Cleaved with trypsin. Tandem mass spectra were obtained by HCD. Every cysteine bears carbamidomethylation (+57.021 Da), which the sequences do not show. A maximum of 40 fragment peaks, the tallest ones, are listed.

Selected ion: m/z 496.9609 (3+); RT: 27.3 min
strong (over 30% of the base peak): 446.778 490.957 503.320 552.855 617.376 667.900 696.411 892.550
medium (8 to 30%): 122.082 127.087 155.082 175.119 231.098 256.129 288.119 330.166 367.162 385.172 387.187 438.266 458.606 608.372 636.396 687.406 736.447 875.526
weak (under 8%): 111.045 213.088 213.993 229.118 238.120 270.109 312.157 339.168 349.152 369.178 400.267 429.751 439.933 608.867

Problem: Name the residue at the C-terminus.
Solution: Arginine, symbol R.

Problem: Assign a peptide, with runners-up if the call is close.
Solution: PGTEVIPAAPRKPR (confidence 99%)

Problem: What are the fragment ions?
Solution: 175.119 y1 | 400.267 y3 | 892.550 y8 | 446.778 y8^2+ | 503.320 y9^2+ | 552.855 y10^2+ | 617.376 y11^2+ | 667.900 y12^2+ | 696.411 y13^2+ | 155.082 b2 | 256.129 b3 | 385.172 b4 | 636.396 y5-17 | 875.526 y8-17 | 438.266 y8-17^2+ | 608.372 y11-18^2+ | 608.867 y11-17^2+ | 687.406 y13-18^2+ | 238.120 b3-18 | 367.162 b4-18 | 127.087 a2 | 490.957 p-18^3+ | 213.088 internal TE-18 | 229.118 internal EV | 231.098 internal TE | 270.109 internal GTE-18 | 288.119 internal GTE | 312.157 internal TEV-18 | 330.166 internal TEV | 387.187 internal GTEV

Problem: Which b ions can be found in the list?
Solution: b2, b3 and b4.

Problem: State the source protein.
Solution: FLYWCH family member 2 (FLYWCH2, Q96CP2), residues 24 to 37.

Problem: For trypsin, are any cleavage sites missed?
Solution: missed=1; after R11.